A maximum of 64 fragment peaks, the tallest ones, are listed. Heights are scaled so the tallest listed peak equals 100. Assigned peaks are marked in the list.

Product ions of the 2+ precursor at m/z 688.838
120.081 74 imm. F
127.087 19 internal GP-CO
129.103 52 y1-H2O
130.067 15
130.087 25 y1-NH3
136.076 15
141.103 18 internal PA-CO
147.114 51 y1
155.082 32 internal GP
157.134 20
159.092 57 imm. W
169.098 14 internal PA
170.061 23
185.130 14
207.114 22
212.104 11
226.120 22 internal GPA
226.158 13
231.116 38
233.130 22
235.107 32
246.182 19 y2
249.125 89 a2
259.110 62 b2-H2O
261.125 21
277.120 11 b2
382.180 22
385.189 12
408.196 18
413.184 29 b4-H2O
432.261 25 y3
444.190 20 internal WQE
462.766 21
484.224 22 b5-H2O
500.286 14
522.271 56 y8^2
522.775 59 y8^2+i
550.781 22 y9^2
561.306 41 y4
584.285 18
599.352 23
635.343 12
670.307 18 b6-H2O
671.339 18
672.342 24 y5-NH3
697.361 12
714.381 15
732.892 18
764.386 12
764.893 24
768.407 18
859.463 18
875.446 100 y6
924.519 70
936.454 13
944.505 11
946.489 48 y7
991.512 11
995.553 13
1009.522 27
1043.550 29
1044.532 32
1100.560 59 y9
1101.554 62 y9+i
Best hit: EFGPAWQEWVK - near certain
Molecular formula: C67H89N15O17 | Theoretical neutral mass: 1375.6561 Da | Matched intensity: 61% | Cleavages seen: 8 of 10 | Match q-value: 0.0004 | Order not fixed by the main ion series: E1-F2, W6-Q7

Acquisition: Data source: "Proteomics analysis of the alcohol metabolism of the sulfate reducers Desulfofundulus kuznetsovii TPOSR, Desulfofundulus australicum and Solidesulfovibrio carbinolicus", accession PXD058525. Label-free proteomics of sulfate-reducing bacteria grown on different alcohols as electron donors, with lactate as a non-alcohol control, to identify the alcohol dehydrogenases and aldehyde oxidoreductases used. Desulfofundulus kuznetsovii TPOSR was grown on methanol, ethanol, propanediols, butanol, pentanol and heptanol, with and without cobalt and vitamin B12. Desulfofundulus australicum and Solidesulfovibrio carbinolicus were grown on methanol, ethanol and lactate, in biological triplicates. Conditions of this sample: material: cells; genotype: wild type; treatment: electron donor: methanol; dose: 20 mM; medium: sulfate basal medium with cobalt and vitamin B12; time: mid-exponential phase. Digestion was done with trypsin. Acquisition details: instrument Orbitrap Exploris 480, fragmentation HCD.